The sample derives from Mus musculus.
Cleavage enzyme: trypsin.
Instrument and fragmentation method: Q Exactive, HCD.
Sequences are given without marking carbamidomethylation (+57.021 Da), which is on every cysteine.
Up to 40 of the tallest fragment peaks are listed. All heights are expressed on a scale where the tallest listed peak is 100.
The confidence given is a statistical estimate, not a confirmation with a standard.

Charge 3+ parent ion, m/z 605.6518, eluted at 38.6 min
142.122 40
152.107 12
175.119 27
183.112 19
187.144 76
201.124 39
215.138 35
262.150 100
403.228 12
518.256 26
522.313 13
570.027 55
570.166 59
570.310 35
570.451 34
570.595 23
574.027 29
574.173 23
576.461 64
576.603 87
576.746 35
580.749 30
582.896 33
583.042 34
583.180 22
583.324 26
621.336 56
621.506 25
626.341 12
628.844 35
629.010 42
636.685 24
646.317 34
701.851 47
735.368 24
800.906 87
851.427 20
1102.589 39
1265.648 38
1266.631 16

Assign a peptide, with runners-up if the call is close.
#1 LTPTHYLTK(+114.04)QDVER (0.99)

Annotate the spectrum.
175.12,y1 +R
403.23,y3 +VE
518.26,y4 +D
646.32,y5 +Q
1102.59,y8 +LTK(+114.04)
1265.65,y9 +Y
701.85,y10^2+ +H
800.91,y12^2+ +PT
851.43,y13^2+ +T
215.14,b2 +LT
187.14,a2